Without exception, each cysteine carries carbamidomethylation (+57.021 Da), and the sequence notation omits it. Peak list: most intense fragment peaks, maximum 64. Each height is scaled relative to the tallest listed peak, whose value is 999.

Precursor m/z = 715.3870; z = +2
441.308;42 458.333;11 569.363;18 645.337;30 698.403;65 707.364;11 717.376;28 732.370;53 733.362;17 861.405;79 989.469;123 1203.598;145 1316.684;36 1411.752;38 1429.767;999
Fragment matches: [(441.308, "b3+"), (569.363, "b4+"), (645.337, "y6+"), (698.403, "b5+"), (732.370, "y7+"), (861.405, "y8+"), (989.469, "y9+"), (1203.598, "y10+"), (1316.684, "y11+"), (1429.767, "precursor+")]
Sequences that fit:
* LLK[hydroxyisobutyryl]QESGGDLQR (90%)
Calculated monoisotopic mass: 1428.7573 Da
Precursor error: +1.5 ppm
Matched intensity: 94%
Protein: Integrin alpha-3 (Itga3, Q62470)
Residues: 284-295
Protein's organism: Mus musculus
Precursor neutral mass: 1428.759 Da
Termini: one end was not made by the enzyme

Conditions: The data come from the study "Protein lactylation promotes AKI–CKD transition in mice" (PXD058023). organism=Mus musculus. Sample conditions: material: kidney. The digesting enzyme was trypsin. The experiment used timsTOF Pro as its mass spectrometer. Note that fragments of known charge are reported as if singly charged.